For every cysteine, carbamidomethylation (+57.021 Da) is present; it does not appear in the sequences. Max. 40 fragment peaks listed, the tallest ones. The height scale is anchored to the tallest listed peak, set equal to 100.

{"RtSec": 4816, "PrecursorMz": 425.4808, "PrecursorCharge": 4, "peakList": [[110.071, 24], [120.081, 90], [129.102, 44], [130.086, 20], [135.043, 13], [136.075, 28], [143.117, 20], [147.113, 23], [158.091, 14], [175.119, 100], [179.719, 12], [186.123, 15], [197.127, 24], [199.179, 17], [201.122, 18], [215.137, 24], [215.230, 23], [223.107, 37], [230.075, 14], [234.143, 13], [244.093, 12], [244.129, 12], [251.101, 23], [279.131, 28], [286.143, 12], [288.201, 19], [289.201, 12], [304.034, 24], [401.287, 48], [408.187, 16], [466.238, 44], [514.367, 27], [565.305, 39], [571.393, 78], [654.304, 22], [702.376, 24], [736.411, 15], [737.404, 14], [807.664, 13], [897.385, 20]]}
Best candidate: ELDKGEAGDNVGILLR (90%)
Modified residues: none
Precursor mass error: -0.4 ppm
Share of listed intensity explained: 32%
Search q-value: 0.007
Source protein: Elongation factor Tu (tuf, A0AAI8QHM7)
Location: 270-285
Peak assignments:
- y(1)-NH3, 158.091
- y(1), 175.119
- a(2), 215.137
- int AGD, 244.093
- y(2), 288.201
- y(3), 401.287
- y(4), 514.367
- y(5), 571.393
- b(6)-H2O, 654.304

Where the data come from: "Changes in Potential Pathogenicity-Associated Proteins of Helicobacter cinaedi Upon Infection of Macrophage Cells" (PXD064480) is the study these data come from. organism=Helicobacter cinaedi CCUG 18818 = ATCC BAA-847. Experimental condition: strain: ATCC BAA-847. The peptides result from digestion with trypsin. Instrument for these spectra: Q Exactive HF.